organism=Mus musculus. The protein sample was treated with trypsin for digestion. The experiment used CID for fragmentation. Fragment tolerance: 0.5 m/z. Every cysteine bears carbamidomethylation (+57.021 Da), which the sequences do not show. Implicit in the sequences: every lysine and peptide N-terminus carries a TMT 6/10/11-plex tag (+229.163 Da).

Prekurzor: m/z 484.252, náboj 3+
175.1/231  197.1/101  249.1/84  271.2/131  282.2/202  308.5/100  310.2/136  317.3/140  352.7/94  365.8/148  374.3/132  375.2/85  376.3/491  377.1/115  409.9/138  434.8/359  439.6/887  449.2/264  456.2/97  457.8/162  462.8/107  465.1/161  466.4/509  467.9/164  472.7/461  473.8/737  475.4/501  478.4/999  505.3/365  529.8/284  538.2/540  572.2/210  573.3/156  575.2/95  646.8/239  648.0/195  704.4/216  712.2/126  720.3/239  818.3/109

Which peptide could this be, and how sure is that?
SEEENQEK (confidence 99%)

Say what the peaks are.
b(1) 317.3
b(4) 2+ 352.7
y(4) 2+ 374.3
y(1) 376.3
y(1) isotope 377.1
b(5) 2+ 409.9
b(6) 2+ 473.8
parent-H2O 3+ 478.4
y(2) 505.3
b(7) 2+ 538.2
b(3) 575.2
b(4) 704.4
b(5) 818.3

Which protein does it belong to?
Serine/threonine-protein kinase BRSK1 (Brsk1, Q5RJI5), residues 341 to 348; the same sequence is also encoded elsewhere (other genes: 1).

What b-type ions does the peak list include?
b1, b3, b4, b5, b6 and b7.

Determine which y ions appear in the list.
y1, y2 and y4.